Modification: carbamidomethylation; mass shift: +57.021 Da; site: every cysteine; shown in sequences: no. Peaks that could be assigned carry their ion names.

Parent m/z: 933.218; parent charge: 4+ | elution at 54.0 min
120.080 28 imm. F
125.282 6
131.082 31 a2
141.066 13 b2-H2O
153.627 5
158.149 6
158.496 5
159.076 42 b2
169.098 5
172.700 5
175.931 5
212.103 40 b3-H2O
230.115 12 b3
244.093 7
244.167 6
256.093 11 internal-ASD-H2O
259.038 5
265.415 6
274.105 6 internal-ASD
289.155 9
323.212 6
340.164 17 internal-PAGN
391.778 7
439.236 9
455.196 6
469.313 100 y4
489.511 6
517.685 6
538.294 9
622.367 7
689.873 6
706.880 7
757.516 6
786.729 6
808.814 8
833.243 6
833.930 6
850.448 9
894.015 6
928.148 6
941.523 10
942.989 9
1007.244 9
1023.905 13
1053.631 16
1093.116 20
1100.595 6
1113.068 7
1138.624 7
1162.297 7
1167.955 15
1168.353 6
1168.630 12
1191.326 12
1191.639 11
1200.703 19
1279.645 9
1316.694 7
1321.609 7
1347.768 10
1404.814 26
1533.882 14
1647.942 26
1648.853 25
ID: ASASDGSSFVVARYFPAGNVVNEGFFEENVLPPKK
Confidence: about even

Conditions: The origin of the sample is Homo sapiens. enzyme=trypsin. Precursor fragmentation: HCD.